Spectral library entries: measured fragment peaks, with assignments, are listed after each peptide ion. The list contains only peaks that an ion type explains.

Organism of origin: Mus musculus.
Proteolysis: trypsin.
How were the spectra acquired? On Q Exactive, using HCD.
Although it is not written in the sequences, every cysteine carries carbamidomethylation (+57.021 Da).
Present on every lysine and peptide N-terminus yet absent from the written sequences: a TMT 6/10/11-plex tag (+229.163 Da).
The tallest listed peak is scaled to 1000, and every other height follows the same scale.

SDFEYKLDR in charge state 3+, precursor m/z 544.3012
(102.056,47) (Imm-E)
(112.087,69) (Imm-R-NH3)
(120.081,109) (Imm-F)
(136.076,170) (Imm-Y)
(157.109,28) (y1-H2O)
(158.093,129) (y1-NH3)
(175.119,1000) (y1)
(201.123,19) (internal LD-CO)
(229.119,27) (internal LD)
(230.170,713) (cleaved tag)
(249.124,24) (internal FE-CO)
(273.120,66) (y2-NH3)
(277.118,29) (internal FE)
(289.207,30) (a1)
(290.146,30) (y2)
(317.202,81) (b1)
(386.203,21) (y3-NH3)
(403.231,46) (y3)
(414.217,20) (b2-H2O)
(432.230,512) (b2)
(462.280,130) (y5²⁺)
(471.348,11) (internal KL)
(521.329,43) (internal YK)
(551.303,37) (a3)
(579.298,153) (b3)
(586.376,46) (internal KLD)
(600.335,210) (y7²⁺)
(600.837,233) (y7²⁺ M+1)
(614.835,146) (b6²⁺)
(671.376,22) (b7²⁺)
(680.344,69) (a4)
(708.340,187) (b4)
(728.890,172) (b8²⁺)
(749.439,58) (internal YKLD)
(797.438,21) (internal FEYK)
(843.410,26) (a5)
(871.405,58) (b5)
Posterior probability: 99%

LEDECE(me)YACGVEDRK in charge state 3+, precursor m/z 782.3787
(102.055,28) (Imm-E)
(133.043,87) (Imm-C(cam))
(136.076,274) (Imm-Y)
(218.060,21) (internal CG)
(227.066,23) (internal ED-H2O)
(230.170,1000) (cleaved tag)
(245.077,36) (internal ED)
(258.180,36) (y2-NH3²⁺)
(266.692,398) (y2²⁺)
(290.081,20) (internal EC)
(304.097,21) (internal CE(me))
(315.260,143) (a1)
(317.128,26) (internal CGV)
(324.206,110) (y3²⁺)
(343.254,173) (b1)
(376.276,234) (y1)
(438.261,20) (y5²⁺)
(444.302,49) (a2)
(466.773,39) (y6²⁺)
(472.297,146) (b2)
(515.351,89) (y2-NH3)
(532.378,149) (y2)
(546.786,32) (y7²⁺)
(582.305,31) (y8²⁺)
(587.325,368) (b3)
(630.378,51) (y3-NH3)
(647.405,69) (y3)
(663.834,26) (y9²⁺)
(688.372,30) (a4)
(716.365,122) (b4)
(759.422,52) (y4-NH3)
(776.448,24) (y4)
(815.382,30) (y11²⁺)
(815.885,41) (y11²⁺ M+1)
(848.403,48) (a5)
(876.398,180) (b5)
(879.905,75) (y12²⁺)
(880.406,116) (y12²⁺ M+1)
(915.509,48) (y6-NH3)
(932.536,54) (y6)
(937.409,25) (y13²⁺)
(937.918,45) (y13²⁺ M+1)
(991.464,44) (a6)
(1001.937,46) (y14²⁺)
(1019.457,175) (b6)
(1075.549,33) (y7-NH3)
(1092.569,41) (y7)
(1154.524,26) (a7)
(1163.607,57) (y8)
(1182.519,47) (b7)
(1253.553,46) (b8)
(1326.671,32) (y9)
(1327.672,33) (y9 M+1)
Posterior probability: 90%

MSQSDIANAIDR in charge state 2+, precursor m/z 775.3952
(101.072,19) (Imm-Q)
(112.087,38) (Imm-R-NH3)
(157.109,23) (y1-H2O)
(158.093,83) (y1-NH3)
(175.119,479) (y1)
(230.170,1000) (cleaved tag)
(257.124,30) (internal ANA)
(273.119,50) (y2-NH3)
(290.147,11) (y2)
(299.172,21) (internal IAN)
(333.216,80) (a1)
(361.211,110) (b1)
(370.209,19) (internal IANA)
(420.248,28) (a2)
(448.244,48) (b2)
(474.269,29) (y4)
(548.309,12) (a3)
(571.283,12) (y5-NH3)
(576.301,50) (b3)
(659.349,22) (y6)
(663.335,30) (b4)
(766.891,41) (prec-NH3²⁺)
(772.432,169) (y7)
(778.361,289) (b5)
(891.445,68) (b6)
(962.479,41) (b7)
(974.486,24) (y9)
(1076.524,31) (b8)
(1147.560,29) (b9)
(1189.584,54) (y11)
Posterior probability: 99%

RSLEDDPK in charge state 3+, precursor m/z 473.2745
(102.056,288) (Imm-E)
(112.087,36) (Imm-R-NH3)
(193.641,178) (b1²⁺)
(228.149,46) (b2-H2O²⁺)
(230.171,948) (cleaved tag)
(237.156,186) (b2²⁺)
(237.168,308) (y2²⁺)
(293.697,60) (b3²⁺)
(358.219,321) (b4²⁺)
(376.276,867) (y1)
(406.727,49) (b5-H2O²⁺)
(415.733,1000) (b5²⁺)
(455.319,39) (y2-H2O)
(456.277,369) (b2-NH3)
(464.241,50) (b6-H2O²⁺)
(464.742,55) (y6-NH3²⁺)
(569.362,370) (b3-NH3)
(588.356,65) (y3)
(698.404,112) (b4-NH3)
(715.431,38) (b4)
(813.434,102) (b5-NH3)
(830.458,95) (b5)
(928.462,97) (b6-NH3)
(945.486,194) (b6)
Posterior probability: 99%